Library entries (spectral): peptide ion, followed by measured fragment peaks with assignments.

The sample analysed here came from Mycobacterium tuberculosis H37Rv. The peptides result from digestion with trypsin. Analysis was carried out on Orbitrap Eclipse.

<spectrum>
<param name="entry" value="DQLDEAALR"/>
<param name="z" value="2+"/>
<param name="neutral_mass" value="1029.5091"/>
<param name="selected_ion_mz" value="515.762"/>
<moz>120.081 129.102 133.061 136.076 157.133 172.071 173.129 175.119 181.134 181.667 185.128 209.128 227.066 240.134 244.093 246.156 254.231 285.156 288.205 308.668 343.044 359.240 420.222 421.741 430.278 497.931 521.269 559.319 616.327 634.353 644.336 674.348 727.365 733.428 745.371 783.369 787.433 842.469 898.467 925.461</moz>
<ab>10 8 26 7 10 12 11 35 63 7 9 29 15 8 34 7 7 17 7 10 7 9 11 10 19 7 48 27 36 100 13 58 7 7 17 8 66 9 9 7</ab>
<label>"" "" "" "" "" "" "" "y1" "" "" "" "" "b2-NH3" "" "b2" "" "" "" "y2" "" "" "y3" "" "" "y4" "" "" "y5" "" "" "" "y6" "" "" "" "" "y7" "" "y8-NH3" ""</label>
</spectrum>
Estimated probability: 99%

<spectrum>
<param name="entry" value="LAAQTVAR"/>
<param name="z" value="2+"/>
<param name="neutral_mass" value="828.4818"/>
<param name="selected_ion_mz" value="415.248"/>
<moz>127.086 129.102 146.129 155.081 157.133 169.133 172.108 175.119 181.663 183.112 185.128 189.135 199.180 227.176 228.134 244.202 246.156 285.193 286.152 302.220 303.178 326.967 344.978 345.226 353.254 372.299 381.252 398.278 446.274 487.301 557.304 574.336 601.345 602.338 645.371 646.324 698.367 715.392 716.402 717.365</moz>
<ab>51 37 12 16 21 16 82 31 10 8 16 61 100 69 7 34 8 16 12 11 9 12 51 11 7 21 13 37 23 11 7 11 29 21 36 20 10 35 39 40</ab>
<label>"" "" "" "" "a2" "" "" "y1" "" "" "b2" "" "" "" "" "" "y2" "" "" "" "" "" "" "y3" "" "" "" "" "y4" "" "y5-NH3" "y5" "" "" "y6" "" "" "" "y7" ""</label>
</spectrum>
Estimated probability: 95%

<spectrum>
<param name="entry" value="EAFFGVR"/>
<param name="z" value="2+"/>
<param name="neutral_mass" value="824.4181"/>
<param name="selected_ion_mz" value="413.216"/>
<moz>110.071 119.049 120.080 120.091 129.102 133.085 147.046 149.043 155.081 157.133 158.092 173.091 175.118 183.076 183.148 185.127 185.165 201.087 210.123 254.150 255.145 257.161 267.149 270.044 274.187 288.053 296.171 314.182 327.201 328.060 331.209 331.254 357.155 461.252 472.292 478.278 571.358 612.386 625.348 696.381</moz>
<ab>5 6 100 4 5 7 5 7 14 5 8 18 25 9 3 4 5 6 15 7 7 4 11 5 4 3 4 6 4 6 69 3 3 7 3 70 14 4 33 6</ab>
<label>"" "" "imm F" "" "" "" "" "" "" "" "y1-NH3" "a2" "y1" "b2-H2O" "" "" "" "b2" "" "" "" "y2-NH3" "" "" "y2" "" "" "y3-NH3" "" "" "y3" "" "" "y4-NH3" "" "y4" "" "" "y5" "y6"</label>
</spectrum>
Estimated probability: 99%

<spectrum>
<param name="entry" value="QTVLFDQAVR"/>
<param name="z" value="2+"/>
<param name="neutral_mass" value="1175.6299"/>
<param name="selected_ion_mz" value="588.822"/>
<moz>120.081 129.102 140.071 157.134 173.128 175.119 181.665 184.108 185.092 185.164 194.093 201.123 212.103 229.118 230.114 266.151 293.161 294.145 311.173 345.224 424.255 425.242 473.285 570.814 571.306 579.818 591.311 622.359 662.349 717.856 735.380 775.373 793.379 825.896 826.393 848.463 862.455 947.533 991.493 1048.577</moz>
<ab>12 12 8 8 9 22 8 14 11 9 7 18 23 15 15 8 9 11 16 8 8 9 37 10 13 57 15 8 15 16 100 22 14 14 18 72 8 52 7 7</ab>
<label>"imm F" "" "" "" "internal TV-CO" "y1" "" "" "" "" "" "internal TV" "b2-H2O" "" "b2" "" "" "" "b3-H2O" "y3" "b4-H2O" "b4-NH3" "y4" "" "" "prec-H2O(2+)" "" "" "" "" "y6" "" "" "" "" "y7" "" "y8" "" "y9"</label>
</spectrum>
Estimated probability: 99%

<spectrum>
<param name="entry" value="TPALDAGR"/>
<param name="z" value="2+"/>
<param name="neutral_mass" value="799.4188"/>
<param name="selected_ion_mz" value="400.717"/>
<moz>110.060 112.075 125.096 127.086 128.070 129.102 136.075 141.102 143.118 157.085 157.108 158.092 168.069 169.097 169.108 171.113 174.055 175.118 181.097 199.107 262.152 268.177 286.151 296.183 298.712 303.178 307.716 308.183 316.721 350.192 365.204 418.205 450.337 451.340 466.243 469.352 487.363 491.371 531.289 602.327</moz>
<ab>8 17 8 10 27 7 6 21 7 11 13 7 8 20 25 8 11 29 20 8 9 13 8 100 7 33 24 64 26 10 9 16 9 17 8 10 15 7 25 41</ab>
<label>"" "" "" "" "" "" "" "" "" "" "y1-H2O" "y1-NH3" "" "" "" "a2" "" "y1" "b2-H2O" "b2" "" "" "y3-NH3" "" "" "y3" "" "" "" "y7(2+)" "" "y4" "" "" "" "" "" "" "y5" "y6"</label>
</spectrum>
Estimated probability: 99%